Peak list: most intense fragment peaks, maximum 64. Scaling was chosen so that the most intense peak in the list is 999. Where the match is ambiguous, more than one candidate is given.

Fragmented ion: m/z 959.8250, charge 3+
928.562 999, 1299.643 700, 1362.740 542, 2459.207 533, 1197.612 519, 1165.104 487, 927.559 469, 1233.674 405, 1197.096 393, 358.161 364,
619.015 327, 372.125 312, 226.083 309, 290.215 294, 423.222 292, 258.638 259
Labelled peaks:
358.161 → b(3)
1233.674 → y(11)
1362.740 → y(12)
Peptide: EDLKPM[+15.9949]AWGAISSLEGASHFVIYLAR, 30%; alternatively EDLKPM[+15.9949]AWGALSSLEGASHFVIYLAR, 30%
Neutral mass: 2876.453 Da

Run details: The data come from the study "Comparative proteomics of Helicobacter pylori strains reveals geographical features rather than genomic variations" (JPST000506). Sample conditions: organism: Helicobacter pylori. The proteins had been digested by trypsin.